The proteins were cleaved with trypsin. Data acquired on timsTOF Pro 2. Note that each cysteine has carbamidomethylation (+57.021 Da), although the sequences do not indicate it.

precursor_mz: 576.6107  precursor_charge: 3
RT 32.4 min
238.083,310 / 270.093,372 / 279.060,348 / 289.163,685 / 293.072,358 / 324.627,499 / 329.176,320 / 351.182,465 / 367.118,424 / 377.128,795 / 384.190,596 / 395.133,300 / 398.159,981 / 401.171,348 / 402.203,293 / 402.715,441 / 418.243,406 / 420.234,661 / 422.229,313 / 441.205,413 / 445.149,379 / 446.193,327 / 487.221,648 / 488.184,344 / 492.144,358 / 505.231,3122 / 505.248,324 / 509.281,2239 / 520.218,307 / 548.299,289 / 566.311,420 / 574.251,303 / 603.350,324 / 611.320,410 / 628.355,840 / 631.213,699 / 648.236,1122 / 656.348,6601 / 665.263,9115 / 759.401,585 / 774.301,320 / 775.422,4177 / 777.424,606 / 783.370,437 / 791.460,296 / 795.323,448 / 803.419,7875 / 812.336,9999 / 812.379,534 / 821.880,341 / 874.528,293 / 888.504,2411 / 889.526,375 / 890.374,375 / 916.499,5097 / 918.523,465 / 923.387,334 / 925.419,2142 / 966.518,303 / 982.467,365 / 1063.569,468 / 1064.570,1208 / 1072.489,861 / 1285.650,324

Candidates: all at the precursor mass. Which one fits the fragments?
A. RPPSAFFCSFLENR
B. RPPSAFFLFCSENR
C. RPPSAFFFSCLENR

B, peptide RPPSAFFLFCSENR.

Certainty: secure
Peak assignments: 289.163 [y2] | 324.627 [y5-NH3^2+] | 398.159 [y6-NH3^2+] | 401.171 [y3-NH3] | 420.234 [b4-H2O] | 487.221 [y4-H2O] | 505.231 [y4] | 509.281 [b5] | 628.355 [a6] | 648.236 [y5-NH3] | 656.348 [b6] | 665.263 [y5] | 775.422 [a7] | 803.419 [b7] | 812.336 [y6] | 888.504 [a8] | 916.499 [b8] | 925.419 [y7] | 1063.569 [b9] | 1072.489 [y8]